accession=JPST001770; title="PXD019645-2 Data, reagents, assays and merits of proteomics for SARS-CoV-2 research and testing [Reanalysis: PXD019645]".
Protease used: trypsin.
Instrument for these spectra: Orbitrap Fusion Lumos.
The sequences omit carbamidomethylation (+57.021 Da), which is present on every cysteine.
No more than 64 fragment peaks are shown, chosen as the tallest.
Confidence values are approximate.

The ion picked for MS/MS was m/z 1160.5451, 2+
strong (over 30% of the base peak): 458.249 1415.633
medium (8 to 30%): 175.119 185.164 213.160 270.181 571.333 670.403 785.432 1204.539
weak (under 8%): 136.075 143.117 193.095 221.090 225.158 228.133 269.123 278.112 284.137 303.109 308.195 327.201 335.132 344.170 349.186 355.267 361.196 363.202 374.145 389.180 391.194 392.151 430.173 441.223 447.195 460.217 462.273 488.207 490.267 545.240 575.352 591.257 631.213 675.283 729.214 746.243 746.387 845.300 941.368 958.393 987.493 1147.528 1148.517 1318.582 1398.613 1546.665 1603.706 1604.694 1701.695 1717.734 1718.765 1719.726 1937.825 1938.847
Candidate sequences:
* IVGIGYNGMPNGCSDDVLPWR - very strong, 99%
Modifications: only the fixed ones; Calculated monoisotopic mass: 2319.0776 Da; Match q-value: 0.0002; Precursor neutral mass: 2319.076 Da; Order not shown by the fragments: I1-V2, G5-Y6, S14-D15
Marked peaks: Y immonium at 136.08, y1 at 175.12, a2 at 185.16, internal GY-28 at 193.10, b2 at 213.16, internal GY at 221.09, internal GIG at 228.13, internal PNG at 269.12, b3 at 270.18, internal YN at 278.11, internal PW at 284.14, internal NGM at 303.11, internal VGIG at 327.20, internal GYN at 335.13, y2-17 at 344.17, y2 at 361.20, internal GIGY at 391.19, y3-17 at 441.22, y3 at 458.25, y4 at 571.33, internal PNGCSD at 631.21, y5 at 670.40, y6 at 785.43, y8 at 987.49, y9 at 1147.53, y10 at 1204.54, y11 at 1318.58, y12-17 at 1398.61, y12 at 1415.63, y13 at 1546.67, y14 at 1603.71, y15 at 1717.73, y17 at 1937.83